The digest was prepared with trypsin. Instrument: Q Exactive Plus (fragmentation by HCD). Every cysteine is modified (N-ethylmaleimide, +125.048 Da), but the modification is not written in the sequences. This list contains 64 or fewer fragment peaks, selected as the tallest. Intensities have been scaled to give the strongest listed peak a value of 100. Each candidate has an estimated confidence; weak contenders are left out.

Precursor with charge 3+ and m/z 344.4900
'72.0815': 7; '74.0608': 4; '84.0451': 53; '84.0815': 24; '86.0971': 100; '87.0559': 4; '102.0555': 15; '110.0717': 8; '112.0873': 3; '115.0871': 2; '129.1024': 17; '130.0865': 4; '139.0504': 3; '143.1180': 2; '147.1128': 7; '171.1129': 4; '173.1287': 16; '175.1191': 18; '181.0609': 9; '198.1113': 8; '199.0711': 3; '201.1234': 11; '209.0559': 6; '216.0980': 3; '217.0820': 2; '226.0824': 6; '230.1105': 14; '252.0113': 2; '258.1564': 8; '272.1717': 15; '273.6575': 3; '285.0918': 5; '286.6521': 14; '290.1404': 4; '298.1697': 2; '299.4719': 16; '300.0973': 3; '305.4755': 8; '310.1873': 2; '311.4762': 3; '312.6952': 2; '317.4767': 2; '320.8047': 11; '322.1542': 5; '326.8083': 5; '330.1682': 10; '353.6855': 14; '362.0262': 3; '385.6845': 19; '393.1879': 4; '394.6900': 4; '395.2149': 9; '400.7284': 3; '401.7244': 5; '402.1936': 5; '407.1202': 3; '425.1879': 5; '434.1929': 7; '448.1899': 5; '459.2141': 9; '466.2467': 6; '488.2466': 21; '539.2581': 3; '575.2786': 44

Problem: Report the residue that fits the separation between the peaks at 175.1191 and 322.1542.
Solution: The gap is 147.0351, which matches methionine (M) with oxidation, residue mass 147.0354.

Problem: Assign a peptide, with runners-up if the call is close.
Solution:
* ENESLHM[Oxidation]R, probability 0.99

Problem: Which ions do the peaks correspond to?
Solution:
84.05,Imm-E-18
86.10,Imm-L/I
87.06,Imm-N
102.06,a1
110.07,Imm-H
112.09,Imm-R-17
175.12,y1
198.11,y3-64^2+
216.10,a2
226.08,b2-18
230.11,y3^2+
258.16,y2-64
286.65,y4^2+
298.17,y5-64^2+
322.15,y2
330.17,y5^2+
385.68,y6-18^2+
394.69,y6^2+
395.21,y3-64
459.21,y3

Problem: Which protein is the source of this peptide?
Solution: Nucleoprotein TPR (Mgtor, A1Z8P9), residues 1608 to 1615.